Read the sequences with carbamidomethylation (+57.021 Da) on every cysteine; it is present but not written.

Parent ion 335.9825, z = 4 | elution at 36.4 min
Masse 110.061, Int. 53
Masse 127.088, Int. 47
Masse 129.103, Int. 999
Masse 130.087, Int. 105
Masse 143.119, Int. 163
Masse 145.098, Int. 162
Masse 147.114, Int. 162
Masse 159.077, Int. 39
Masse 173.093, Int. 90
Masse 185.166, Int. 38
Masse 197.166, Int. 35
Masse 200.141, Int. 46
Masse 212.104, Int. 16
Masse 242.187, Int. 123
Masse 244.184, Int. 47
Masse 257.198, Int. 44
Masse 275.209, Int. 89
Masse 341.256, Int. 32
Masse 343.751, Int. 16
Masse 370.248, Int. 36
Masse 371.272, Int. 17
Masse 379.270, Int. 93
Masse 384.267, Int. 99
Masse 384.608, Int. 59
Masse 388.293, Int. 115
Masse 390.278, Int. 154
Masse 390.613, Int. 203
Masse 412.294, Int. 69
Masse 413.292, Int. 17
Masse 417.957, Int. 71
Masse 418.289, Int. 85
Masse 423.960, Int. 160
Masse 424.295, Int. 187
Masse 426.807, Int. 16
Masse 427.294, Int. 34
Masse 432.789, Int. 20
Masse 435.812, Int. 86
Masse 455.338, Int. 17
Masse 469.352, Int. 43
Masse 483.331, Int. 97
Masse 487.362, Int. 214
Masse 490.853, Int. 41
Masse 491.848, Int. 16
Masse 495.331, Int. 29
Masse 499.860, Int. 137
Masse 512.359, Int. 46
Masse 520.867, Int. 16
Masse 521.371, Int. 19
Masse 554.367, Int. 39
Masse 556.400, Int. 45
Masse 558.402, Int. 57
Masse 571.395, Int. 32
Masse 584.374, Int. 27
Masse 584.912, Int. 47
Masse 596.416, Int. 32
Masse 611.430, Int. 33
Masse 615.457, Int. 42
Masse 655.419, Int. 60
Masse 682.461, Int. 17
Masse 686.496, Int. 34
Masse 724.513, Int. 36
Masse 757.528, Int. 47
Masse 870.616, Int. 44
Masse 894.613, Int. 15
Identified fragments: 147.114 = y1 +K, 275.209 = y2 +K, 388.293 = y3 +I, 487.362 = y4 +V, 244.184 = y4++, 615.457 = y5 +K, 686.496 = y6 +A, 343.751 = y6++, 757.528 = y7 +A, 379.270 = y7++, 870.616 = y8 +L, 435.812 = y8++, 499.860 = y9++ +K, 556.400 = y10++ +L, 371.272 = y10+++, 584.912 = y11++ +G, 390.278 = y11+++, 423.960 = y12+++ +T, 173.093 = b2 +AT, 584.374 = b6, 655.419 = b7 +A, 129.103 = y1-H2O, 130.087 = y1-NH3, 257.198 = y2-H2O, 469.352 = y4-H2O, 427.294 = y8-NH3++, 212.104 = b3-H2O, 145.098 = a2, 159.077 = internal TG, 200.141 = internal AK, 242.187 = internal LK, 341.256 = internal KVI, 370.248 = internal AAKV, 412.294 = internal GLKL, 390.613 = y11+++ M+1, 424.295 = y12+++ M+1
Proposed sequence: ATGLKLAAKVIKK
P(correct): 99%
Modified residues: none; Molecular formula: C62H117N17O15; Theoretical neutral mass: 1339.8915 Da; Precursor error: +7.0 ppm; Explained intensity: 76%; From protein: Myosin light chain kinase 2, skeletal/cardiac muscle (MYLK2, Q9H1R3); Taxon: Homo sapiens; Observed mass: 1339.901 Da; Residues the ladder does not order: none

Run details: The sample was sourced from Homo sapiens. Proteolysis: trypsin. The fragmentation method was HCD.